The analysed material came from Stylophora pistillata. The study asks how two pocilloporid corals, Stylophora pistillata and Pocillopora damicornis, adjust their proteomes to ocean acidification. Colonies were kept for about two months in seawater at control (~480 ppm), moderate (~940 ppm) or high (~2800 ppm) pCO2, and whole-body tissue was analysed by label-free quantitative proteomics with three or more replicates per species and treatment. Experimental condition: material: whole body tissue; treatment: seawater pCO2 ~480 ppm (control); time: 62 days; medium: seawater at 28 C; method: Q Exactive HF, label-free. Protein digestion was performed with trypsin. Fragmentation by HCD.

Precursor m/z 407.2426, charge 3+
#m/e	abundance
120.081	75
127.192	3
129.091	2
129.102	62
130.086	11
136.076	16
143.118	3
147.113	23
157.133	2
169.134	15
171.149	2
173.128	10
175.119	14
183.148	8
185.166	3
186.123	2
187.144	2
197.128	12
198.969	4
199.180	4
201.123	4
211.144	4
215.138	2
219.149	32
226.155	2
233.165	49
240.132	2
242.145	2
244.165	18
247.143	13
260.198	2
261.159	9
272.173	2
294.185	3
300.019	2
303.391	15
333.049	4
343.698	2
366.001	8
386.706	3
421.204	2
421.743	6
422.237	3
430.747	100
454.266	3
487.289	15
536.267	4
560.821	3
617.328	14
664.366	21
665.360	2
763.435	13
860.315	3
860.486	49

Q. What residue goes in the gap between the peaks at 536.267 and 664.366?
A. It works out to 128.099, which fits lysine (K) (residue mass 128.095).

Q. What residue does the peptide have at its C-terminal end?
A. Lysine, i.e. K.

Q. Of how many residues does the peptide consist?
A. Its length is 10 residues.

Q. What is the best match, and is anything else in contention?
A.
* VFIPVKEYPK - 0.99

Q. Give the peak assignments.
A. 430.747 y(7)++; 120.081 Imm-F; 129.102 y(1)-H2O; 233.165 internal FI-CO; 860.486 y(7); 219.149 a(2); 147.113 y(1); 664.366 y(5); 244.165 y(2); 136.076 Imm-Y; 169.134 internal PV-CO; 487.289 y(8)++; 617.328 internal PVKEY; 247.143 b(2); 763.435 y(6); 197.128 internal PV; 130.086 y(1)-NH3; 261.159 internal FI; 183.148 internal IP-CO; 421.743 y(7)-H2O++; 536.267 y(4); 211.144 internal IP; 560.821 y(9)++; 454.266 internal PVKE; 422.237 y(7)-NH3++; 226.155 y(2)-H2O

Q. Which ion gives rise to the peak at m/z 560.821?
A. m/z: 560.821 | Ion: y(9)++ | Description: the last 9 residues (FIPVKEYPK), charge 2+

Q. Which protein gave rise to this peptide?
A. KH domain-containing, RNA-binding, signal transduction-associated protein 2 (khdrbs2, A0A2B4SRE1), residues 117 to 126.

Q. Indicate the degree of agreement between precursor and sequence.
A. That is an error of +3.9 ppm, since the calculated m/z is 407.2410.

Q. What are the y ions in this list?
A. y1, y2, y4, y5, y6, y7, y8 and y9.